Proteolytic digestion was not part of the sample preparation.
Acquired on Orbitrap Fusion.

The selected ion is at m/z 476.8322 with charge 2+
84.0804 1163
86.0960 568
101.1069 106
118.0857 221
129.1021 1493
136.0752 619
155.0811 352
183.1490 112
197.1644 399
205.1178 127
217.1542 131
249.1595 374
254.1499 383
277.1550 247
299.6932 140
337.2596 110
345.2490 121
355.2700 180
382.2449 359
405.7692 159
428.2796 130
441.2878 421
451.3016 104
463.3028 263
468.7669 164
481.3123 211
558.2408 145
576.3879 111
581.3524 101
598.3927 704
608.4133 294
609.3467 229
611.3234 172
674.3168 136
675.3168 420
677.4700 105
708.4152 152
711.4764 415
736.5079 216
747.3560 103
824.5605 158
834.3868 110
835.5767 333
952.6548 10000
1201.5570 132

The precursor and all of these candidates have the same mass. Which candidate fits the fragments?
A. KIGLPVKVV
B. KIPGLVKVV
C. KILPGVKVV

KILPGVKVV, listed as C.

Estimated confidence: 99%
Peak labels:
ion	m/z
precursor	952.65
imm K-NH3	84.08
y6	598.39
imm L/I	86.10
y7	711.48
b8	835.58
b6	608.41
y1	118.09
b7	736.51
b3	355.27
y8	824.56
y2	217.15
y3	345.25
b3-H2O	337.26
a1	101.11